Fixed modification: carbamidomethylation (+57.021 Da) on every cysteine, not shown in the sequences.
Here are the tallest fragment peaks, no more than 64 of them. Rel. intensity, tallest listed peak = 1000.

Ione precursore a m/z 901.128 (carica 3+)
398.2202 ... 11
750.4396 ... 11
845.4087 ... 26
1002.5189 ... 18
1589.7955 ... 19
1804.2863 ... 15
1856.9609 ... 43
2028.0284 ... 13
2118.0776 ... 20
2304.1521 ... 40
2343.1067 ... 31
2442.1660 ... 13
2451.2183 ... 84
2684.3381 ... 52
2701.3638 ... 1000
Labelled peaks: 750.44 [y6], 1589.80 [y13], 1856.96 [y16 +PGI], 1002.52 [y17++ +F], 2118.08 [y18 +N], 2304.15 [y19 +W], 2451.22 [y20 +F], 398.22 [b3 +HIF], 845.41 [b6 +WNF], 2343.11 [b19], 2442.17 [b20 +V], 2701.36 [precursor]
Putative peptide: HIFWNFPGIFGNQQQHYLDVIK
Chance of being right: 90%
Molecular formula: C130H181N33O31 | Calculated monoisotopic mass: 2700.3601 Da | Bond coverage: 9 of 21 | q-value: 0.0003 | Taxon: Mus musculus | Neutral mass: 2700.362 Da | Residues whose order the peaks leave open: H1-I2, P7-I9, F10-H16, Y17-D19, I21-K22

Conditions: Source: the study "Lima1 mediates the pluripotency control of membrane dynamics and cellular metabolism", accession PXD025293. Taxonomy: Mus musculus. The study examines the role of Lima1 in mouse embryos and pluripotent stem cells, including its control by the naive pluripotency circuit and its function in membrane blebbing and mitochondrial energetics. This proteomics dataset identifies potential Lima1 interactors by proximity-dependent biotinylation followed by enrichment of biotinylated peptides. Experimental condition: treatment: proximity-dependent biotinylation of Lima1 interactors; extract: anti-biotin antibody enrichment of biotinylated peptides. Digestion was done with trypsin. The data come from timsTOF Pro. Fragment peaks have been charge-reduced to 1+ wherever their charge could be determined.